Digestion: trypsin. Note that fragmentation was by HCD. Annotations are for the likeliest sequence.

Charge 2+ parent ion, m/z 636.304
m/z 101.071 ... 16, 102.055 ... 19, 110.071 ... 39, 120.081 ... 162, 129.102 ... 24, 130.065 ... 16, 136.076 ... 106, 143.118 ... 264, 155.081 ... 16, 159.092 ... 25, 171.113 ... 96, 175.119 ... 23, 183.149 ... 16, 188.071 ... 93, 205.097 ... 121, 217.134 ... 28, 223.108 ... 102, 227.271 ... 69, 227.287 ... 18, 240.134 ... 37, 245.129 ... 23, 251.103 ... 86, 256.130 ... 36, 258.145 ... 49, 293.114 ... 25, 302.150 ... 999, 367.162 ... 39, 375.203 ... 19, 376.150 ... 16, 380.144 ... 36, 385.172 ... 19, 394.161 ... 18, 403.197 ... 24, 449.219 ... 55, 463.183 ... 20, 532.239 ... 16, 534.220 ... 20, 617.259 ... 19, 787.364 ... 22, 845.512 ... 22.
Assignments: 205.097 -> y_1 | 302.150 -> y_2 | 449.219 -> y_3 | 171.113 -> b_2 | 258.145 -> b_3 | 240.134 -> b_3-H2O | 403.197 -> b_4-H2O | 532.239 -> b_5-H2O | 143.118 -> a_2 | 217.134 -> internal FP-CO | 223.108 -> internal SY-CO | 245.129 -> internal FP | 251.103 -> internal SY | 293.114 -> internal YE | 376.150 -> internal YET-H2O | 380.144 -> internal SYE | 394.161 -> internal YET | 102.055 -> immonium E | 120.081 -> immonium F | 136.076 -> immonium Y | 159.092 -> immonium W
Assignment: GISYETATFPW
Estimated probability: 99%
Calculated mass: 1270.5870 Da; Share of listed intensity explained: 81%; Backbone bonds with an ion: 5 of 10; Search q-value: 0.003; Precursor neutral mass: 1270.593 Da; Termini: one end was not made by the enzyme; Order not shown by the fragments: G1-I2, Y4-T8